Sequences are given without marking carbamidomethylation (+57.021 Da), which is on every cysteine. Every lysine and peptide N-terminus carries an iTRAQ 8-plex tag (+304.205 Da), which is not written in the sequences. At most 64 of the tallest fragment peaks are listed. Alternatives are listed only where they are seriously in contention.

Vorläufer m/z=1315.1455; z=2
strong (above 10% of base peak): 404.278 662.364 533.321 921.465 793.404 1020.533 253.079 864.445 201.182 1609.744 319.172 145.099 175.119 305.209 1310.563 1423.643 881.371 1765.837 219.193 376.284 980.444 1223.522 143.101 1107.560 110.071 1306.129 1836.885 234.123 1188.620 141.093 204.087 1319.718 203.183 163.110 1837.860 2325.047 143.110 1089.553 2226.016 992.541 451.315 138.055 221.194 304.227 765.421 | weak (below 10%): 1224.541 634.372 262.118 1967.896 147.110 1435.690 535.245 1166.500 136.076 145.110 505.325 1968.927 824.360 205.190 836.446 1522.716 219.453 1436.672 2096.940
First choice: VEEMAGVSVLSGGEVGGTMSEGSR
Reliability: confident
Other candidates: n/a
Elemental formula: C100[13C]7H181N30[15N]O41S2
Calculated monoisotopic mass: 2628.2678 Da
Mass error: +3.3 ppm
Neutral mass: 2628.276 Da
Annotated peaks:
| m/z | ion |
|---|---|
| 175.119 | y1 |
| 305.209 | tag ion |
| 319.172 | y3 |
| 376.284 | a1 |
| 404.278 | b1 |
| 505.325 | a2 |
| 533.321 | b2 |
| 535.245 | y5 |
| 634.372 | a3 |
| 662.364 | b3 |
| 793.404 | b4 |
| 824.360 | y8 |
| 836.446 | a5 |
| 864.445 | b5 |
| 881.371 | y9 |
| 921.465 | b6 |
| 980.444 | y10 |
| 992.541 | a7 |
| 1020.533 | b7 |
| 1089.553 | b8-18 |
| 1107.560 | b8 |
| 1166.500 | y12 |
| 1188.620 | b9-18 |
| 1223.522 | y13 |
| 1306.129 | prec-18(2+) |
| 1310.563 | y14 |
| 1319.718 | b10 |
| 1423.643 | y15 |
| 1522.716 | y16 |
| 1609.744 | y17 |
| 1765.837 | y19 |
| 1836.885 | y20 |
| 1967.896 | y21 |
| 2096.940 | y22 |
| 2226.016 | y23 |

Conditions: Sample: Penaeus vannamei. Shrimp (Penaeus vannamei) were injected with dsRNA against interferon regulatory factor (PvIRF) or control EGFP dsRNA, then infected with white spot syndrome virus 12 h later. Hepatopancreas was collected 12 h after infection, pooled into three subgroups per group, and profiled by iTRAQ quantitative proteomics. Proteins were digested with trypsin. The mass spectrometer used for acquisition was Q Exactive HF.